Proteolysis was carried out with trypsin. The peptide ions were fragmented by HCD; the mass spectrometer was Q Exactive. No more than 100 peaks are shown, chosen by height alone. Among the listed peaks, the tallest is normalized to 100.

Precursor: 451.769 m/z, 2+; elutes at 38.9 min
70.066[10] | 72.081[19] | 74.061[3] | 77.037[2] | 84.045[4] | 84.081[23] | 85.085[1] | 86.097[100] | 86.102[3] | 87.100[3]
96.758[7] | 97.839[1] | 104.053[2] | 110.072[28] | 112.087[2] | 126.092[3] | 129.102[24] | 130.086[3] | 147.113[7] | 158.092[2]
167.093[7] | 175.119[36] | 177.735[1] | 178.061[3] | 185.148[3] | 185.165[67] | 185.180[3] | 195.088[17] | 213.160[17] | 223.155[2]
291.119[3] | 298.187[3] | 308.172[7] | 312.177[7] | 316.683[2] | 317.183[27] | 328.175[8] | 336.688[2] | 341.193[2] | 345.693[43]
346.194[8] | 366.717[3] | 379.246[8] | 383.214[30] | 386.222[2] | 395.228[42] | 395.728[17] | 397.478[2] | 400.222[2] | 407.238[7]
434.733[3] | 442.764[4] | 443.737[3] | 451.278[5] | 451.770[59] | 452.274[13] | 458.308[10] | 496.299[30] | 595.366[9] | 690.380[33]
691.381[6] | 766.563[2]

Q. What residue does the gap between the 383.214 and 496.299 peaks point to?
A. It works out to 113.085, which fits leucine or isoleucine (L/I) (residue mass 113.084).

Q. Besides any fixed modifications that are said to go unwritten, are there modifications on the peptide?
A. No modifications to list.

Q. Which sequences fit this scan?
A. IVGHLAHR (near certain)

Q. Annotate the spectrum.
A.
imm V: 72.081
imm L/I: 86.097
imm L/I isotope: 87.100
imm H: 110.072
imm R-NH3: 112.087
y1-NH3: 158.092
internal GH-CO: 167.093
y1: 175.119
a2: 185.165
internal GH: 195.088
b2: 213.160
internal GHL: 308.172
y2: 312.177
y5++: 317.183
y6++: 345.693
y6++ isotope: 346.194
a4: 379.246
y3: 383.214
y7++: 395.228
y7++ isotope: 395.728
b4: 407.238
precursor-H2O++: 442.764
precursor++: 451.770
precursor++ isotope: 452.274
y4: 496.299
y6: 690.380
y6 isotope: 691.381

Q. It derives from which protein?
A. acetyl-CoA C-acetyltransferase (TRIADDRAFT_60963, B3S9M7, Trichoplax adhaerens), residues 382 to 389.

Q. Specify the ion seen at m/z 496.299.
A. mz=496.299; ion=y4; description=the last 4 residues (LAHR), charge 1+